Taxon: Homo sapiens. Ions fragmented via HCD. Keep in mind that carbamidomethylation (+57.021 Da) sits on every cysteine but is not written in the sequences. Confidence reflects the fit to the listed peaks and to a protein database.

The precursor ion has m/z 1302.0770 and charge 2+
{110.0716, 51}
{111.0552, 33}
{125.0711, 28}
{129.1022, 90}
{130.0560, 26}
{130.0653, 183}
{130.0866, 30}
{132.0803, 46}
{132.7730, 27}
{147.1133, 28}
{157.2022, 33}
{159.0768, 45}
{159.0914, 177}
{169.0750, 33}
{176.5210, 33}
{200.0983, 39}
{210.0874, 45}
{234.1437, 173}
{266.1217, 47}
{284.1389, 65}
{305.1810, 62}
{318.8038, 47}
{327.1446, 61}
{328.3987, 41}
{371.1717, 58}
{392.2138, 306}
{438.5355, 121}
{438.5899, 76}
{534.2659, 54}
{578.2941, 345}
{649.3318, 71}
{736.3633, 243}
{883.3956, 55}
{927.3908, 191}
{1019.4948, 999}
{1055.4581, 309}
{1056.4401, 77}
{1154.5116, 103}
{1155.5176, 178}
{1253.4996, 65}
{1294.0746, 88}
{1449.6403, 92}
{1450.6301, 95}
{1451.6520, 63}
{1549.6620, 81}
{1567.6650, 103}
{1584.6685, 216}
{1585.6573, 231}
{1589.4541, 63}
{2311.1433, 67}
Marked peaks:
110.0716 immonium H
129.1022 y1-H2O
130.0866 y1-NH3
147.1133 y1
159.0768 b2
159.0914 immonium W
234.1437 y2
284.1389 internal PW
305.1810 y3
371.1717 internal PWS
392.2138 y4
578.2941 y5
649.3318 y6
736.3633 y7
927.3908 b10
1019.4948 y9
1055.4581 b11
1154.5116 b12
1449.6403 y14
1584.6685 b17
Call: ASSSAASNNHQVGSGNDPWSAWSASK, 90%
Modified residues: none | Molecular formula: C108H159N35O41 | Monoisotopic mass: 2602.1433 Da | Mass error: -1.5 ppm | Intensity explained: 63% | Bonds covered: 12 of 25 | Source protein: Sorting nexin-9 (SNX9, Q9Y5X1) | Residues: 90-115 | Observed mass: 2602.139 Da | Order not fixed by the main ion series: A1-S2, S3-H10, G13-D17, P18-W19